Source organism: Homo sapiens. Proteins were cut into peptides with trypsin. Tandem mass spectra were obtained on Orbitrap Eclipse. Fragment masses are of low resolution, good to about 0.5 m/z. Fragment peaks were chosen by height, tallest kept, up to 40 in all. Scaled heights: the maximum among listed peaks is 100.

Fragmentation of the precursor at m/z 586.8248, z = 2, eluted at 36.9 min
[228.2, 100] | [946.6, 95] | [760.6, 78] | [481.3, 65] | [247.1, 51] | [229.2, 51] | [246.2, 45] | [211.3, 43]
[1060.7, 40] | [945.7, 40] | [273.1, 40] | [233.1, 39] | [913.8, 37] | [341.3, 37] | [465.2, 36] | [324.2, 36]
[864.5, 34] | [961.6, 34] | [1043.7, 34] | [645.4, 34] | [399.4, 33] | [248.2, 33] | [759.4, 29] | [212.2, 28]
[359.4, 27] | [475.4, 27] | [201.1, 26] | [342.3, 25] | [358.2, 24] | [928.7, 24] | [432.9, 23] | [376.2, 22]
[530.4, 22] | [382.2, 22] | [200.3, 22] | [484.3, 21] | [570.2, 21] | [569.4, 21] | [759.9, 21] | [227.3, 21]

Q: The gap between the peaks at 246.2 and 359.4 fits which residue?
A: Spacing 113.2 -> leucine or isoleucine (L/I), residue mass 113.1.

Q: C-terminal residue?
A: R, arginine.

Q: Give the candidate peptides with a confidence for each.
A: LNIFPDGGIAR, 99%

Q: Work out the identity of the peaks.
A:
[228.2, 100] [b2] | [946.6, 95] [none] | [760.6, 78] [none] | [481.3, 65] [none] | [247.1, 51] [none] | [229.2, 51] [none] | [246.2, 45] [y2] | [211.3, 43] [b2-NH3]
[1060.7, 40] [none] | [945.7, 40] [y9] | [273.1, 40] [none] | [233.1, 39] [none] | [913.8, 37] [none] | [341.3, 37] [b3] | [465.2, 36] [none] | [324.2, 36] [b3-NH3]
[864.5, 34] [none] | [961.6, 34] [none] | [1043.7, 34] [none] | [645.4, 34] [none] | [399.4, 33] [none] | [248.2, 33] [none] | [759.4, 29] [none] | [212.2, 28] [none]
[359.4, 27] [y3] | [475.4, 27] [none] | [201.1, 26] [none] | [342.3, 25] [none] | [358.2, 24] [none] | [928.7, 24] [y9-NH3] | [432.9, 23] [none] | [376.2, 22] [none]
[530.4, 22] [y10++] | [382.2, 22] [none] | [200.3, 22] [a2] | [484.3, 21] [none] | [570.2, 21] [y6-H2O] | [569.4, 21] [none] | [759.9, 21] [none] | [227.3, 21] [none]

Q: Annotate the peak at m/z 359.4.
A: m/z 359.4: y3, the last 3 residues (IAR), charge 1+.

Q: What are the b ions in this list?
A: b2 and b3.